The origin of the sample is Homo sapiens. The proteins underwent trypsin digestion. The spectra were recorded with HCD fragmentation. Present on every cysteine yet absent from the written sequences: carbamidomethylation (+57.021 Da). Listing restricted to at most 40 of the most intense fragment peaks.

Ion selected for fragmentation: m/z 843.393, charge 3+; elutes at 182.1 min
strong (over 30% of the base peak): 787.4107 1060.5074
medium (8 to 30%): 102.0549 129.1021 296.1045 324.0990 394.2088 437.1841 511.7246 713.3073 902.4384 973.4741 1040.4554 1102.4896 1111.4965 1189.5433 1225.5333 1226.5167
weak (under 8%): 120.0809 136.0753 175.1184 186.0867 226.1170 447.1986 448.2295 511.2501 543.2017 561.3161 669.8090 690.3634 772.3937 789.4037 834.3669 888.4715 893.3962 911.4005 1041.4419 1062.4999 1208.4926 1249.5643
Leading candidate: LGPQDSDPTEANLESADPELCIR as its M+1 isotope (90%)
Modifications: only the fixed ones; Calculated mass: 2526.1544 Da; Bond coverage: 15 of 22; Protein: Inverted formin-2 (INF2, Q27J81); Location: 18-40; Order not fixed by the main ion series: L1-D5, S6-D7, P8-T9, C21-I22
Ions assigned: 787.4107 y6 | 1060.5074 y9 | 902.4384 y7 | 1189.5433 y10 | 713.3073 b7 | 394.2088 y6++ | 973.4741 y8 | 1225.5333 b12 | 1040.4554 b10 | 102.0549 imm(E) | 1111.4965 b11 | 561.3161 y4 | 175.1184 y1 | 690.3634 y5 | 911.4005 b9 | 543.2017 internal-PQDSD | 226.1170 internal-PQ | 448.2295 y3 | 186.0867 internal-AN | 893.3962 b9-H2O | 511.2501 b5 | 1208.4926 b12-NH3